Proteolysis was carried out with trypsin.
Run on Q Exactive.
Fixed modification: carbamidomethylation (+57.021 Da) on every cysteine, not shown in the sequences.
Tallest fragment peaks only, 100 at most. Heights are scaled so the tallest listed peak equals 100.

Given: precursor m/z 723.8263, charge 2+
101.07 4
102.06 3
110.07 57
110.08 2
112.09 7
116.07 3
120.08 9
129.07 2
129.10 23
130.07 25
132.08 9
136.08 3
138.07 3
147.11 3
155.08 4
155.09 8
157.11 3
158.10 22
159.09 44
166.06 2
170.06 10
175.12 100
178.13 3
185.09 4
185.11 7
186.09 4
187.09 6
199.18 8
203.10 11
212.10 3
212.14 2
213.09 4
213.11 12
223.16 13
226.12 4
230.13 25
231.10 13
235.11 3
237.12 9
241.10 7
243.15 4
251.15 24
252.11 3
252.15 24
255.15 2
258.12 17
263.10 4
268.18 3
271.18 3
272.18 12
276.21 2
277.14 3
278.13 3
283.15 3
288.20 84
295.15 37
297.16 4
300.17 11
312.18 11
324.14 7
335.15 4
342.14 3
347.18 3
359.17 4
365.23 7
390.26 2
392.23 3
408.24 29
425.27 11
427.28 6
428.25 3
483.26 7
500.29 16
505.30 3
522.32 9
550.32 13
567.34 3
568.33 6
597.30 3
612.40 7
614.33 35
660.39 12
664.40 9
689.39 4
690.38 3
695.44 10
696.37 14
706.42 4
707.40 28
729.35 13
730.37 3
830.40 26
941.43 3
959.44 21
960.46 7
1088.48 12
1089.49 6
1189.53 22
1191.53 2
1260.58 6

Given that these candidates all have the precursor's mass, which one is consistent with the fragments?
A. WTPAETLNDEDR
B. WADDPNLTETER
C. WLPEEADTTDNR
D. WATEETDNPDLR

Option D.

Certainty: 99%
Peak assignments: y1 at 175.12; y2 at 288.20; y4 at 500.29; y5 at 614.33; y6 at 729.35; y7 at 830.40; y8 at 959.44; y9 at 1088.48; y10 at 1189.53; y11 at 1260.58; b2 at 258.12; b3 at 359.17; y1-H2O at 157.11; y1-NH3 at 158.10; y2-NH3 at 271.18; y4-NH3 at 483.26; y5-NH3 at 597.30; y8-H2O at 941.43; a2 at 230.13; internal PD-CO at 185.09; internal TE-CO at 203.10; internal NP at 212.10; internal PD at 213.09; internal TE at 231.10; E immonium at 102.06; R-NH3 immonium at 112.09; W immonium at 159.09